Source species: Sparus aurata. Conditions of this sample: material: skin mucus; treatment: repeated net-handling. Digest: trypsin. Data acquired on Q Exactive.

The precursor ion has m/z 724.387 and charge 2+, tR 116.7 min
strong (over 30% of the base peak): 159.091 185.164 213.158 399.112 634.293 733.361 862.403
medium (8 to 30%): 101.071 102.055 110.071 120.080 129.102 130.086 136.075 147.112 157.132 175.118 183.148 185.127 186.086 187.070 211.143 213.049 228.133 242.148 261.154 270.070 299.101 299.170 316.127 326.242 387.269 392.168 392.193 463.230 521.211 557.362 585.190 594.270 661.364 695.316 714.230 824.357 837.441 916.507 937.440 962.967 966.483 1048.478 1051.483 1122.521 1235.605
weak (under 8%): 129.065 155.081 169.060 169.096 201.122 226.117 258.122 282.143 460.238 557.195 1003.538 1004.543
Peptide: VILANLETMAMNK 99%
PTMs: none | Chemical formula: C62H110N16O19S2 | Intensity explained: 40% | Bonds covered: 11 of 12 | Species: Sparus aurata | Neutral mass: 1446.759 Da | Residues the ladder does not order: V1-I2
Annotation:
| m/z | ion |
|---|---|
| 185.164 | a2 |
| 213.158 | b2 |
| 129.102 | y1-18 |
| 1235.605 | y11 |
| 1122.521 | y10 |
| 824.357 | y7 |
| 1051.483 | y9 |
| 102.055 | imm. E |
| 695.316 | y6 |
| 326.242 | b3 |
| 463.230 | y4 |
| 147.112 | y1 |
| 299.170 | internal-LAN |
| 261.154 | y2 |
| 937.440 | y8 |
| 392.193 | y3 |
| 130.086 | y1-17 |
| 594.270 | y5 |